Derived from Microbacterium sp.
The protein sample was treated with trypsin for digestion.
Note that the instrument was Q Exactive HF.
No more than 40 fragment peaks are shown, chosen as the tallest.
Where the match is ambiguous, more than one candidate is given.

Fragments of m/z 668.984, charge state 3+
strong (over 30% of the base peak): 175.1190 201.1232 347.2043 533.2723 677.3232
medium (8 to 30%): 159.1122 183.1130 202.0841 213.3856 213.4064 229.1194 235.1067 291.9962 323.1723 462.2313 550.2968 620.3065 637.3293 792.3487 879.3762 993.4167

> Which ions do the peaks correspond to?
175.1190 = y1, 201.1232 = a2, 202.0841 = internal NS, 229.1194 = b2, 235.1067 = internal SF, 323.1723 = internal PPQ, 347.2043 = y3, 462.2313 = y4, 533.2723 = y5, 550.2968 = internal PPQLN, 620.3065 = y6, 637.3293 = internal PPQLNS, 677.3232 = y7, 792.3487 = y8, 879.3762 = y9, 993.4167 = y10

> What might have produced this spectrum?
* EVPPQLNSFNSDGSADTAR (0.99)